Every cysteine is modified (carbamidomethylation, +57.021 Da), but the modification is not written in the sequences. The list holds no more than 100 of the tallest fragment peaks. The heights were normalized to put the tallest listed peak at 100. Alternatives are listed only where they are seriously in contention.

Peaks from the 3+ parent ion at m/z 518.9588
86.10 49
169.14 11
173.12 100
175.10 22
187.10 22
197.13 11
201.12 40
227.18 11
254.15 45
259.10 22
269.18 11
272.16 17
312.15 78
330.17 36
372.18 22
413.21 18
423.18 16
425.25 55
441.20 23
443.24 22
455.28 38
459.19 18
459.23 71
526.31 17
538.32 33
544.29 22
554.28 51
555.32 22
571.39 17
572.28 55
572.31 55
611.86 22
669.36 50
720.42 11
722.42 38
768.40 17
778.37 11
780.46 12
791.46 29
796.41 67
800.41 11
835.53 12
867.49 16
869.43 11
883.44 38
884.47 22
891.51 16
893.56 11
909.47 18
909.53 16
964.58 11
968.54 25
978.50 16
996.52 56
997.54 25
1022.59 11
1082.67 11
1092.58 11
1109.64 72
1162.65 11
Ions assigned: 312.15 -> b3-H2O; 996.52 -> b9; 572.28 -> b5; 554.28 -> b5-H2O; 669.36 -> b6; 86.10 -> Imm-L/I; 254.15 -> int. LAS-H2O; 201.12 -> b2; 883.44 -> b8; 330.17 -> b3; 441.20 -> b4-H2O; 272.16 -> int. LAS; 768.40 -> b7; 978.50 -> b9-H2O
Best hit: SLEELPVDIILASVG [98%]
Chemical formula: C70H119N15O24 | Monoisotopic mass: 1553.8552 Da | Mass error: -0.4 ppm | Intensity explained: 33% | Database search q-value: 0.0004 | Organism: Homo sapiens | Residues whose order the peaks leave open: S1-L2, E4-L5, I10-G15

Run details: Sample source (organism): Homo sapiens. Sample conditions: material: induced pluripotent stem cells; strain: 32R1-P32. Digestion: trypsin. Spectrometer: TripleTOF 5600.